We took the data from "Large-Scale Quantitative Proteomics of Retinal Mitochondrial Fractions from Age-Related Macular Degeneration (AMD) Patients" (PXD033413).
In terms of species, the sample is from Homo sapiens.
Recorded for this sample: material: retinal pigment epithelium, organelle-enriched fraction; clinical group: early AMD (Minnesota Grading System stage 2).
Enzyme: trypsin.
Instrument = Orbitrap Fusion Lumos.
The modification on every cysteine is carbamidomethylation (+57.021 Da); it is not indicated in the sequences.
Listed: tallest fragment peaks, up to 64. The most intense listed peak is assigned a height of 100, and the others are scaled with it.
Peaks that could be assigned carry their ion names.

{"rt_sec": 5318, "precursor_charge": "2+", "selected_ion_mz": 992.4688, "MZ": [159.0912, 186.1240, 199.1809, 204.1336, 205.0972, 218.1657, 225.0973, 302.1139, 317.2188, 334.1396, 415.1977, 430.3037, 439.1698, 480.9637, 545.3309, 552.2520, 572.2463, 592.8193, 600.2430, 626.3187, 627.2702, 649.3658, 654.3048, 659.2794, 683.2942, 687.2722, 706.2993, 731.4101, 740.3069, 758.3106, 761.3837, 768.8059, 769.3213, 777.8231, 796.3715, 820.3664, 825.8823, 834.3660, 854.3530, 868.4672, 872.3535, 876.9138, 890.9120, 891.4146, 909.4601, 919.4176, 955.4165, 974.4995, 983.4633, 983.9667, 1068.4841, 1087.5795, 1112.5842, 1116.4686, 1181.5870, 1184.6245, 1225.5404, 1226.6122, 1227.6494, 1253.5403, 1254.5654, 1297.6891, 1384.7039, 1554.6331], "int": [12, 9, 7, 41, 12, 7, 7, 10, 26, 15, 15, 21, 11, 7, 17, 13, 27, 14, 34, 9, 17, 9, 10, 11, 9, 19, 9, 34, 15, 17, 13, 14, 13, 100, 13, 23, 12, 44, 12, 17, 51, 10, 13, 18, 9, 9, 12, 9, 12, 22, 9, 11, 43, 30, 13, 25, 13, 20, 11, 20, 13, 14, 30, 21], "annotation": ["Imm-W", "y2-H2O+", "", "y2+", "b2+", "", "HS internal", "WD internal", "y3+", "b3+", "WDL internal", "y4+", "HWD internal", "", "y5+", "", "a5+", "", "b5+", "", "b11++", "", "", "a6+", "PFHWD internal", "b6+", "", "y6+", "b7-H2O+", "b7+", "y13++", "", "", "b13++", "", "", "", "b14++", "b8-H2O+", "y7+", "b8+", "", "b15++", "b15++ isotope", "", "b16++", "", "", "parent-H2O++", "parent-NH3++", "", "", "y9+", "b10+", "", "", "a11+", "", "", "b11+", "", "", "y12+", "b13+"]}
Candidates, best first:
1. FGEEHSANPFHWDLIGK: 0.99
Modified residues: none
Formula: C92H126N24O26
Monoisotopic mass: 1982.9275 Da
Precursor error: -2.2 ppm
Bonds covered: 14 of 16
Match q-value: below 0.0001
Protein match: Retinal-specific phospholipid-transporting ATPase ABCA4 (ABCA4, P78363)
Neutral mass: 1982.923 Da